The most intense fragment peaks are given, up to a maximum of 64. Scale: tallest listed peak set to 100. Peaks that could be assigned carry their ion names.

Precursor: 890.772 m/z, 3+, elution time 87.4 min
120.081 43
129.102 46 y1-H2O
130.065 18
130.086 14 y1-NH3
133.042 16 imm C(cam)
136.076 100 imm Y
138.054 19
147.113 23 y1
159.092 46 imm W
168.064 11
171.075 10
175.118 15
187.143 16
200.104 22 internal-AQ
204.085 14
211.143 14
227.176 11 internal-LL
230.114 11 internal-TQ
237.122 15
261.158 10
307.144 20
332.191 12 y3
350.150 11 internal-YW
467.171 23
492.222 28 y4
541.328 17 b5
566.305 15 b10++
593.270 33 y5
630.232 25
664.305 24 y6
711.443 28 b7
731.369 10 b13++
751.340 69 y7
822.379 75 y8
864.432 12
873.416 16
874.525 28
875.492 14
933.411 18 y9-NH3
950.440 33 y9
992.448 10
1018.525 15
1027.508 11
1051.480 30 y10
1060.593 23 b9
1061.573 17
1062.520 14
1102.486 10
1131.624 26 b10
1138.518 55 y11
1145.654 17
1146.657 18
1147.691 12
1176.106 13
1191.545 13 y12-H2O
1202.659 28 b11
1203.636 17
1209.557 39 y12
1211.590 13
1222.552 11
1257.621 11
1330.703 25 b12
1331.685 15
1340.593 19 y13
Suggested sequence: KDALLGLYWAAQMASTQASATC(cam)NAK (99%)
Molecular formula: C115H184N32O37S2
Calculated monoisotopic mass: 2669.2942 Da
Bond coverage: 17 of 24
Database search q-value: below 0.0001
Residues the ladder does not order: K1-L5, G6-L7, Y8-W9, N23-A24

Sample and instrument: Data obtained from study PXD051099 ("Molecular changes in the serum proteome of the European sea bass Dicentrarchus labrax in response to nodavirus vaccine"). Source organism: Dicentrarchus labrax. Recorded for this sample: material: blood serum. The protease used was trypsin. Data were collected on Orbitrap Exploris 480.